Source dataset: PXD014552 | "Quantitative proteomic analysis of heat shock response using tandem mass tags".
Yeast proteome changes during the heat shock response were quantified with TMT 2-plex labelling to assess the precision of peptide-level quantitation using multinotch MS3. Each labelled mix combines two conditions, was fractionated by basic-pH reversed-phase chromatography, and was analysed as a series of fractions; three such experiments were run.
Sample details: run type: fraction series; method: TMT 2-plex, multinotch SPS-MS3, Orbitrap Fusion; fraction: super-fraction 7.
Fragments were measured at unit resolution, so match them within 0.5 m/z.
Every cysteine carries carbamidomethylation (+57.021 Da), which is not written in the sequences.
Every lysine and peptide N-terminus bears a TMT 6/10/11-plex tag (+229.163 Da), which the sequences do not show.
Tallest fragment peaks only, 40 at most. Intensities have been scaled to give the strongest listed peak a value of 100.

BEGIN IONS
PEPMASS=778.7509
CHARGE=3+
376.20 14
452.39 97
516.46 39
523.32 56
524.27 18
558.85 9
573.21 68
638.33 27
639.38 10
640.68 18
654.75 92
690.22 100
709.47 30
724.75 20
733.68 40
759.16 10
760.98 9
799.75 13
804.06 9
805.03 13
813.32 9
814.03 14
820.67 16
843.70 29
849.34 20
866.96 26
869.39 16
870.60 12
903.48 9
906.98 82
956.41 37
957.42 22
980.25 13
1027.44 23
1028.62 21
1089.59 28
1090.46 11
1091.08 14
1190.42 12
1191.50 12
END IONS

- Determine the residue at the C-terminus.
  Lysine, i.e. K.

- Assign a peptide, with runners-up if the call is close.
  1) KNSDQLYASCADFK 99%

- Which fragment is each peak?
  376.20 [y1], 452.39 [b4++], 516.46 [b5++], 523.32 [y2], 524.27 [y2 isotope], 573.21 [b6++], 638.33 [y3], 639.38 [y3 isotope], 654.75 [b7++], 690.22 [b8++], 709.47 [y4], 733.68 [b9++], 813.32 [b10++], 849.34 [b11++], 869.39 [y5], 903.48 [b4], 956.41 [y6], 957.42 [y6 isotope], 980.25 [b13++], 1027.44 [y7], 1190.42 [y8]

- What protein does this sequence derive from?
  Ribosomal RNA-processing protein 9 (RRP9, Q06506), residues 290 to 303.

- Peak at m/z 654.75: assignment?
  The ion b7++ accounts for m/z 654.75: the first 7 residues (KNSDQLY), charge 2+.

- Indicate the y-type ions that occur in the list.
  y1, y2, y3, y4, y5, y6, y7 and y8.

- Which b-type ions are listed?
  b4, b5, b6, b7, b8, b9, b10, b11 and b13.